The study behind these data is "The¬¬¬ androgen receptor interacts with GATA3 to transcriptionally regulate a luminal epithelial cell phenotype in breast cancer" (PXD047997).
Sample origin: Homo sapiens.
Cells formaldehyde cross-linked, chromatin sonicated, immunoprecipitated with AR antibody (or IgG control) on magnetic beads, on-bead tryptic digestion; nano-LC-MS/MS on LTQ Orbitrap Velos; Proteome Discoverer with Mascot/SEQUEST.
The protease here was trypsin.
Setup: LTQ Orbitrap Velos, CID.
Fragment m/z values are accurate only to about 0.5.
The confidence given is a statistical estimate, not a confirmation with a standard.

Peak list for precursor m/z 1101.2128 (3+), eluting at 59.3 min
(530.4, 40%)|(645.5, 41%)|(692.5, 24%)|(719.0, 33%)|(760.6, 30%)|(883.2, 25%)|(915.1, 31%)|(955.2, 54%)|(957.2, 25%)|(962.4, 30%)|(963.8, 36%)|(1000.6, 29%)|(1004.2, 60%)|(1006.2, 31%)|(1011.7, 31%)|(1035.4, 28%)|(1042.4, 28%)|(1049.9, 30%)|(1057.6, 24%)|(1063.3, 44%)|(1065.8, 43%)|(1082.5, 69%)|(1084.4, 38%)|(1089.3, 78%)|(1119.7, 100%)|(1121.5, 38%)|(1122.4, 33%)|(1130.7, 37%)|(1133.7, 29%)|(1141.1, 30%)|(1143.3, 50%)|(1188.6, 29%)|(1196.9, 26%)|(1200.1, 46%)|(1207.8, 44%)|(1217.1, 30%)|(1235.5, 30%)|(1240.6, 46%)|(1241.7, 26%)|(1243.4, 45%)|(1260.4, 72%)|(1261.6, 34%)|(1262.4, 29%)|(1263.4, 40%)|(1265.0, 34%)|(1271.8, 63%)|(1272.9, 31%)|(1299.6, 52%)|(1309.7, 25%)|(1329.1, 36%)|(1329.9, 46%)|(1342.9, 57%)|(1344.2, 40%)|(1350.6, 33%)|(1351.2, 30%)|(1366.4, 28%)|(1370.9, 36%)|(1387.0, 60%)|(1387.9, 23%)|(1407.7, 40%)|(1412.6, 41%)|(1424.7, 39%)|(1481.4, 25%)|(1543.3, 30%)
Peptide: none found